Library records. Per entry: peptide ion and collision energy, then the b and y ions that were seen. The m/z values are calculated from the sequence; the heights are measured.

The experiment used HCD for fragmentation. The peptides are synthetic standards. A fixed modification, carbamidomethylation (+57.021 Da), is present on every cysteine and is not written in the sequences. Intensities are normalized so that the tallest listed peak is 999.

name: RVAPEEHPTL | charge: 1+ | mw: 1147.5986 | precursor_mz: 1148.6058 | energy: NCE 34
(327.214,187) b(3)
(330.202,160) y(3)
(553.309,629) b(5)
(682.352,999) b(6)
(819.411,499) b(7)
(822.399,223) y(7)
(893.436,127) y(8)

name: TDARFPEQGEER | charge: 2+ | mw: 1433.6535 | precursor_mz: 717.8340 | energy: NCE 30
(175.119,52) y(1)
(217.082,9) b(2)
(304.162,78) y(2)
(444.220,13) b(4)
(496.228,8) y(8)++
(574.278,10) y(9)++
(609.797,999) y(10)++
(618.284,40) y(5)
(817.384,14) b(7)
(844.380,68) y(7)
(945.442,9) b(8)
(991.448,30) y(8)
(1131.506,49) b(10)

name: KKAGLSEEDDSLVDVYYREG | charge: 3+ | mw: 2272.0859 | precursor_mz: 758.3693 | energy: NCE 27
(129.102,240) b(2)++
(257.197,26) b(2)
(344.158,62) y(5)++
(361.183,101) y(3)
(393.693,24) y(6)++
(479.746,54) b(9)++
(498.340,33) b(5)
(500.740,50) y(8)++
(524.246,273) y(4)
(537.259,116) b(10)++
(557.282,20) y(9)++
(580.775,213) b(11)++
(637.317,576) b(12)++
(686.851,524) b(13)++
(687.310,744) y(5)
(714.414,48) b(7)
(744.365,477) b(14)++
(786.378,354) y(6)
(793.899,204) b(15)++
(875.431,59) b(16)++
(901.405,999) y(7)
(1000.473,469) y(8)
(1073.511,44) b(10)
(1113.557,51) y(9)
(1160.543,73) b(11)
(1200.589,27) y(10)
(1273.627,104) b(12)

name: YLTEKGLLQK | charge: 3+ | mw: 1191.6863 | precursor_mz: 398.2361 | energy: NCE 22
(147.113,23) y(1)
(194.631,2) y(3)++
(251.173,2) y(4)++
(275.171,9) y(2)
(277.155,90) b(2)
(279.684,3) y(5)++
(318.174,2) b(5)++
(343.732,22) y(6)++
(346.684,1) b(6)++
(378.202,4) b(3)
(388.255,30) y(3)
(403.226,2) b(7)++
(408.253,24) y(7)++
(458.777,999) y(8)++
(501.340,4) y(4)
(507.245,2) b(4)
(515.319,349) y(9)++
(523.798,4) b(9)++
(558.361,49) y(5)
(635.340,2) b(5)
(686.456,35) y(6)
(692.361,3) b(6)
(805.445,3) b(7)
(815.499,8) y(7)
(916.546,1) y(8)
(918.529,1) b(8)

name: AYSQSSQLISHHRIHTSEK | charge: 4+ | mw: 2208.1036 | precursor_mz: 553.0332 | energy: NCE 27
(147.113,18) y(1)
(235.108,154) b(2)
(322.140,18) b(3)
(504.273,18) y(8)++
(558.301,77) y(14)+++
(572.802,35) y(9)++
(587.311,240) y(15)+++
(616.315,107) b(16)+++
(616.318,107) y(10)++
(629.998,99) y(16)+++
(659.008,999) y(17)+++
(672.860,91) y(11)++
(713.363,86) y(18)+++
(729.402,100) y(12)++
(793.432,38) y(13)++
(836.948,82) y(14)++
(880.464,408) y(15)++

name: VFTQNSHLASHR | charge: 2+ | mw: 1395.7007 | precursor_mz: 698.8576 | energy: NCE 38
(175.119,994) y(1)
(247.144,638) b(2)
(312.178,258) y(2)
(348.192,139) b(3)
(360.699,180) y(6)++
(399.210,628) y(3)
(461.236,146) y(8)++
(470.247,982) y(4)
(575.789,154) y(10)++
(583.331,897) y(5)
(720.390,617) y(6)
(807.422,666) y(7)
(814.384,99) b(7)
(921.465,999) y(8)
(1049.524,314) y(9)
(1150.571,701) y(10)

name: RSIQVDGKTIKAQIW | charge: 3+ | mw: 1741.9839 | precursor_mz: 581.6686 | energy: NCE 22
(205.097,789) y(1)
(243.145,52) b(4)++
(318.181,239) y(2)
(357.224,40) b(3)
(442.751,52) b(8)++
(485.283,114) b(4)
(493.275,105) b(9)++
(494.303,126) y(8)++
(522.814,999) y(9)++
(549.817,274) b(10)++
(580.327,49) y(10)++
(584.352,120) b(5)
(613.864,111) b(11)++
(645.372,81) y(5)
(649.383,84) b(12)++
(699.378,776) b(6)
(713.412,460) b(13)++
(756.400,138) b(7)
(758.456,87) y(6)
(769.954,951) b(14)++
(859.504,302) y(7)
(884.495,79) b(8)

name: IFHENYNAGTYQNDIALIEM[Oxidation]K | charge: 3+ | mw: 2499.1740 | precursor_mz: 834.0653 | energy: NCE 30
(147.113,198) y(1)
(294.148,561) y(2)
(398.219,294) b(3)
(423.191,691) y(3)
(495.227,104) b(8)++
(527.261,306) b(4)
(536.275,722) y(4)
(574.262,176) b(10)++
(641.304,152) b(5)
(649.359,603) y(5)
(720.396,999) y(6)
(776.844,101) b(13)++
(804.367,336) b(6)
(833.480,497) y(7)
(918.410,480) b(7)
(948.507,337) y(8)
(989.448,538) b(8)
(1046.469,328) b(9)
(1062.550,686) y(9)
(1147.517,391) b(10)
(1190.609,248) y(10)
(1310.580,210) b(11)

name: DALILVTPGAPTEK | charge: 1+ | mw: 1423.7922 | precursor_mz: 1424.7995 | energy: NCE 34
(187.071,39) b(2)
(276.155,27) y(2)
(300.155,413) b(3)
(377.203,19) y(3)
(413.239,522) b(4)
(474.256,464) y(4)
(526.324,288) b(5)
(545.293,81) y(5)
(602.314,57) y(6)
(625.392,109) b(6)
(699.367,999) y(7)
(726.440,75) b(7)
(800.415,290) y(8)
(823.492,5) b(8)
(880.514,6) b(9)
(899.483,59) y(9)
(951.551,12) b(10)
(1012.567,42) y(10)
(1125.651,15) y(11)
(1238.735,5) y(12)
(1309.773,8) y(13)

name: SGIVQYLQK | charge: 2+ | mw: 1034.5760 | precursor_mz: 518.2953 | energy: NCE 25
(145.061,53) b(2)
(147.113,107) y(1)
(258.145,553) b(3)
(275.171,105) y(2)
(357.213,134) b(4)
(388.255,69) y(3)
(389.727,124) y(6)++
(446.269,147) y(7)++
(474.779,21) y(8)++
(485.272,39) b(5)
(551.319,248) y(4)
(648.335,40) b(6)
(679.377,578) y(5)
(761.419,72) b(7)
(778.446,999) y(6)
(889.478,33) b(8)
(891.530,75) y(7)
(948.551,27) y(8)

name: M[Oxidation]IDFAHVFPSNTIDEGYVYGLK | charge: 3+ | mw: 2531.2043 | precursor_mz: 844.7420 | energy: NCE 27
(147.113,57) y(1)
(260.197,34) y(2)
(261.127,96) b(2)
(317.218,114) y(3)
(366.163,36) b(6)++
(376.154,73) b(3)
(415.697,71) b(7)++
(480.282,202) y(4)
(489.231,52) b(8)++
(523.222,22) b(4)
(537.758,35) b(9)++
(578.798,19) y(10)++
(579.350,95) y(5)
(581.273,48) b(10)++
(594.259,20) b(5)
(638.295,90) b(11)++
(686.343,14) y(12)++
(688.819,375) b(12)++
(731.318,79) b(6)
(742.413,89) y(6)
(745.361,22) b(13)++
(778.386,201) y(14)++
(799.435,311) y(7)
(802.874,22) b(14)++
(830.387,157) b(7)
(851.920,40) y(15)++
(867.396,17) b(15)++
(895.906,23) b(16)++
(928.477,248) y(8)
(969.983,19) y(17)++
(977.438,569) b(17)++
(977.455,569) b(8)
(1043.504,999) y(9)
(1136.550,78) y(20)++
(1156.589,261) y(10)
(1161.540,61) b(10)
(1257.636,87) y(11)
(1275.583,81) b(11)
(1371.679,40) y(12)
(1376.630,71) b(12)
(1458.711,32) y(13)
(1555.764,48) y(14)

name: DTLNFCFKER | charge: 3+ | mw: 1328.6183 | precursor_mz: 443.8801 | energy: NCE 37
(175.119,521) y(1)
(216.632,10) y(3)++
(217.082,191) b(2)
(290.166,44) y(4)++
(304.162,311) y(2)
(370.181,328) y(5)++
(432.257,406) y(3)
(443.716,377) y(6)++
(444.209,151) b(4)
(500.737,178) y(7)++
(557.279,29) y(8)++
(579.325,896) y(4)
(739.356,999) y(5)
(886.424,449) y(6)
(1000.467,181) y(7)

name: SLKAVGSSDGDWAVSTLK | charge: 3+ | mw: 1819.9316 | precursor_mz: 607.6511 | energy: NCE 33
(147.113,323) y(1)
(201.123,226) b(2)
(260.197,202) y(2)
(329.218,67) b(3)
(361.245,122) y(3)
(400.255,199) b(4)
(402.734,93) y(7)++
(448.277,546) y(4)
(499.324,297) b(5)
(547.345,668) y(5)
(556.345,140) b(6)
(618.382,999) y(6)
(643.377,49) b(7)
(730.409,59) b(8)
(804.461,386) y(7)
(919.488,93) y(8)
(976.510,121) y(9)
(1017.485,325) b(11)
(1091.537,78) y(10)

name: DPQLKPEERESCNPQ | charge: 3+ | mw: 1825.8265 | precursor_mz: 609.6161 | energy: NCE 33
(147.076,203) y(1)
(213.087,49) b(2)
(244.129,999) y(2)
(341.146,207) b(3)
(358.172,15) y(3)
(454.230,161) b(4)
(547.285,14) b(9)++
(582.325,23) b(5)
(611.807,9) b(10)++
(655.323,43) b(11)++
(735.338,478) b(12)++
(743.851,39) y(12)++
(792.360,404) b(13)++
(808.420,12) b(7)
(1245.516,8) y(10)